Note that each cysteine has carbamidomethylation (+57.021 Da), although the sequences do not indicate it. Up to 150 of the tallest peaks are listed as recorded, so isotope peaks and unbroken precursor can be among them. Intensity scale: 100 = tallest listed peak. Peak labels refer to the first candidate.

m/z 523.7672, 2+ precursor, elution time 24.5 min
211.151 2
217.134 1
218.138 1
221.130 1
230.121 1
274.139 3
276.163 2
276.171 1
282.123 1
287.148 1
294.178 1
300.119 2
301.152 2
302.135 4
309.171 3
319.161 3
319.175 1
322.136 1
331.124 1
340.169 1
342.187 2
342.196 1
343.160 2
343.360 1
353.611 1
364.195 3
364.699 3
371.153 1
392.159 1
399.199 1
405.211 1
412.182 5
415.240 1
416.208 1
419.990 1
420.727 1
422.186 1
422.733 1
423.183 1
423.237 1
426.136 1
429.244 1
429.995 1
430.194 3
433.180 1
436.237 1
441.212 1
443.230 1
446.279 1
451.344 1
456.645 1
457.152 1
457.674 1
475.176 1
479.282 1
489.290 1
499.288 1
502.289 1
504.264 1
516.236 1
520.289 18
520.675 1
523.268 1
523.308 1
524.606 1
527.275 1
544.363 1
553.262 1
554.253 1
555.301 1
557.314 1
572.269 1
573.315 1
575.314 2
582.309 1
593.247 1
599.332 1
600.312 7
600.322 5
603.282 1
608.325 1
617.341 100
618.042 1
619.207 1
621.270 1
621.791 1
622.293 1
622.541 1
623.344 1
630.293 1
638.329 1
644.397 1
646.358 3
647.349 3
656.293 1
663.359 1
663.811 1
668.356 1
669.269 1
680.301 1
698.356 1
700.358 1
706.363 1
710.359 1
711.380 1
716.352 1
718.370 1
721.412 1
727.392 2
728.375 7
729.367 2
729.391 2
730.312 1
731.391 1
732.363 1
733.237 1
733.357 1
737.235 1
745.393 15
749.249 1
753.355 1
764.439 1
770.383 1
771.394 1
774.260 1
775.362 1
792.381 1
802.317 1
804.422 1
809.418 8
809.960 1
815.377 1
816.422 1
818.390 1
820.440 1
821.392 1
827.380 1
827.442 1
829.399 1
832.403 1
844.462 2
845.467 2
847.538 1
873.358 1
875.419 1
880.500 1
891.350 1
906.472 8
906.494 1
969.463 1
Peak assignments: 276.163 y2 +TR; 423.237 y3 +F; 520.289 y4 +P; 617.341 y5 +P; 309.171 y5 2+; 745.393 y6 +Q; 844.462 y7 +V; 422.733 y7 2+; 302.135 b3 +SDV; 430.194 b4 +Q; 599.332 y5-H2O; 600.312 y5-NH3; 727.392 y6-H2O; 728.375 y6-NH3; 364.195 y6-H2O 2+; 827.442 y7-NH3; 412.182 b4-H2O; 753.355 b7-H2O; 274.139 a3; 343.160 int DVQ; 443.230 int PPFT; 845.467 y7 13C
Possible peptides:
- SDVQPPFTR, 99%
Modifications: none
Formula: C46H71N13O15
Mass error: +0.6 ppm
Protein: Outer membrane protein (CCNA_00201, A0A0H3C5D4)
Position in protein: 126-134
Protein's organism: Caulobacter vibrioides
Observed mass: 1045.520 Da
Residues the ladder does not order: S1-D2, T8-R9

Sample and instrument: The biological source of the sample is Caulobacter vibrioides NA1000. Conditions of this sample: strain: NA1000; medium: PYE. The proteins had been digested by trypsin. Which instrument? timsTOF Pro.